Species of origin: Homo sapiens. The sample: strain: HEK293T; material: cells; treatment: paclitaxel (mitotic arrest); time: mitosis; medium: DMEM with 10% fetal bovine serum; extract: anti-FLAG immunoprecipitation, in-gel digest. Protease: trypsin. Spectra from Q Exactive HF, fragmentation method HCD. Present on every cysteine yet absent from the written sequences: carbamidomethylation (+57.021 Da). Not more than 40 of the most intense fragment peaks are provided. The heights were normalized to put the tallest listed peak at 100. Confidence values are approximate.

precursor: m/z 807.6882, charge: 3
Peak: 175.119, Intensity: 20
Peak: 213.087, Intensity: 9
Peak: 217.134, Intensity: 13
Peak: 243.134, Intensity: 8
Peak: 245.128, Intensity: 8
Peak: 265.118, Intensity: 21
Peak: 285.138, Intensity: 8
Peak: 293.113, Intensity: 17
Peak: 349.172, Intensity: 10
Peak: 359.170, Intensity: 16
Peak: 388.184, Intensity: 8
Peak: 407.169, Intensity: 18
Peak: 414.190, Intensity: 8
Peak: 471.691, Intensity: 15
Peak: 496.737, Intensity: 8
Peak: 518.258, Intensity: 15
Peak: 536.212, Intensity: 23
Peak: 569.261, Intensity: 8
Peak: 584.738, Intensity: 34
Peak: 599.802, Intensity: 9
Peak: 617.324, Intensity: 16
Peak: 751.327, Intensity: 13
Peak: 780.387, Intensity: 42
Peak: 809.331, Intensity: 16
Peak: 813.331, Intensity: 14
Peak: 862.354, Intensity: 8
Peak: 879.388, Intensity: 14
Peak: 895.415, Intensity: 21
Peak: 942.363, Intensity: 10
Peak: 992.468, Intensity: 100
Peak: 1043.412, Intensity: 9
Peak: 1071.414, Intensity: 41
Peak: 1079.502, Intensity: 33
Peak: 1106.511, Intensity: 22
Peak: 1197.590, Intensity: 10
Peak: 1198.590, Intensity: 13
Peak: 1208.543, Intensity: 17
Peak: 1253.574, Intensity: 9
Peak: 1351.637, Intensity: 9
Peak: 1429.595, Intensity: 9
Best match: HFFHEDEEPFNPDYVEVDR
Confidence in the match: 99%
Mods: none
Molecular formula: C110H145N27O36
Monoisotopic mass: 2420.0346 Da
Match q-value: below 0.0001
Protein: Chromodomain-helicase-DNA-binding protein 8 (CHD8, Q9HCK8)
Fragment ions:
992.468  y8
780.387  y6
1071.414  b8
584.738  b9(2+)
536.212  b8(2+)
1106.511  y9
895.415  y7
175.119  y1
407.169  b6(2+)
359.170  int(PFN)
617.324  y5
518.258  y4
471.691  b7(2+)
813.331  b6
217.134  int(PF-CO)
213.087  int(PD)
1253.574  y10
245.128  int(PF)
496.737  y8(2+)
414.190  b3-H2O
285.138  b2
569.261  b4